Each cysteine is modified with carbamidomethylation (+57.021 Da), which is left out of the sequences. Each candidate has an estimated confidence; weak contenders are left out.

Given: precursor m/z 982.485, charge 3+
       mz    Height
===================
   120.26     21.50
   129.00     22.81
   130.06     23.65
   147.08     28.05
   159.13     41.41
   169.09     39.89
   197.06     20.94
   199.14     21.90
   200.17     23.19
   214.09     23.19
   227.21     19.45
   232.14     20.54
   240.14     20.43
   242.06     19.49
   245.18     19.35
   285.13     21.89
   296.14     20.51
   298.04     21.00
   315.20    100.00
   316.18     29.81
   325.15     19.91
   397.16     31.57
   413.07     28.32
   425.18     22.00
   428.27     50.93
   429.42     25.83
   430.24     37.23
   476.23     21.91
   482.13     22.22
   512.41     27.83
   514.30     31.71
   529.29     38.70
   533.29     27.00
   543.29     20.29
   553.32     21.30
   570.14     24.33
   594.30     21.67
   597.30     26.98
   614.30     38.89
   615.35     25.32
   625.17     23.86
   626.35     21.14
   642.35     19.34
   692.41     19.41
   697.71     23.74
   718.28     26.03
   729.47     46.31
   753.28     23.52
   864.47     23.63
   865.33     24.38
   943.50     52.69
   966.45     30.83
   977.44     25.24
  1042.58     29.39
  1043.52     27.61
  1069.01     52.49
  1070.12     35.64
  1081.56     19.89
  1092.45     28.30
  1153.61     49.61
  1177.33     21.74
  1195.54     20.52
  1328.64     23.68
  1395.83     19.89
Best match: VNAEDIPFGFGDDQIDAVVDVTAELPAK
Posterior probability: 90%
Other contenders: none
Elemental formula: C131H201N31O46
Calculated monoisotopic mass: 2944.4342 Da
Share of listed intensity explained: 32%
Bond coverage: 11 of 27
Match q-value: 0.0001
Residues the ladder does not order: V1-N2, E4-D5, P7-Q14, I15-V18, D20-V21, T22-E24, P26-A27
Fragment ions:
mz,ion
130.06,y1-NH3
147.08,y1
197.06,b2-NH3
200.17,y2-H2O
214.09,b2
285.13,b3
315.20,y3
397.16,b4-NH3
428.27,y4
529.29,b5
614.30,a6
642.35,b6
729.47,y7
753.28,b14 2+
943.50,y9
1042.58,y10

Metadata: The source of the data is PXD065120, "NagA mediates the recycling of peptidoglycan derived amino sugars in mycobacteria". The sample was sourced from Mycolicibacterium smegmatis. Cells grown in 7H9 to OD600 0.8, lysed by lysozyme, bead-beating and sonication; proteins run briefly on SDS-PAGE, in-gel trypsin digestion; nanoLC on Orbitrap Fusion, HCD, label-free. Experimental condition: material: whole cells; medium: Middlebrook 7H9; time: mid-exponential phase (OD600 0.8); genotype: nagA deletion mutant. Peptides were produced with trypsin as the protease. The instrument in this experiment was Orbitrap Fusion. Fragments were measured at unit resolution, so match them within 0.5 m/z.